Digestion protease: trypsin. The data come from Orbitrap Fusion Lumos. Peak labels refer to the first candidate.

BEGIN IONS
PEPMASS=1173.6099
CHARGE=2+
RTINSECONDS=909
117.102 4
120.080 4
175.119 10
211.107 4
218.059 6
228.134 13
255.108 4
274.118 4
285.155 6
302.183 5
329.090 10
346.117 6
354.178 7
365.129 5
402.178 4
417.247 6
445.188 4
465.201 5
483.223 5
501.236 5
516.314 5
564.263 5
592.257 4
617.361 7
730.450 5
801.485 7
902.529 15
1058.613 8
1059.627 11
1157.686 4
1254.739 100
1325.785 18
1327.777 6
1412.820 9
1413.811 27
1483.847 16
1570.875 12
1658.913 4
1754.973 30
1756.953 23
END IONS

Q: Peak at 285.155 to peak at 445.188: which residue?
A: The step is 160.033; cysteine (C) with carbamidomethylation has residue mass 160.031 and matches it.

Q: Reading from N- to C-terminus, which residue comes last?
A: R, that is, arginine.

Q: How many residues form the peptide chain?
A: The peptide has 23 residues.

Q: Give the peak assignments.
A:
| m/z | ion |
|---|---|
| 175.119 | y1 |
| 417.247 | y3 |
| 516.314 | y4 |
| 617.361 | y5 |
| 730.450 | y6 |
| 801.485 | y7 |
| 902.529 | y8 |
| 1058.613 | y10 |
| 1157.686 | y11 |
| 1254.739 | y12 |
| 1325.785 | y13 |
| 1412.820 | y14 |
| 1483.847 | y15 |
| 1570.875 | y16 |
| 1754.973 | y18 |
| 228.134 | b2 |
| 285.155 | b3 |
| 445.188 | b4 |
| 592.257 | b5 |
| 211.107 | b2-NH3 |
| 564.263 | a5 |
| 218.059 | internal GC(cam) |
| 346.117 | internal QGC(cam) |
| 365.129 | internal GC(cam)F |
| 120.080 | immonium F |

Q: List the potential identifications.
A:
#1 VQGC(cam)FPSSASAPVGVTALTVLER (prob. 99%)

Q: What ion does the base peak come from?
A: m/z 1254.739 = y12; the last 12 residues (PVGVTALTVLER), charge 1+.

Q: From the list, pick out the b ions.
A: b2, b3, b4 and b5.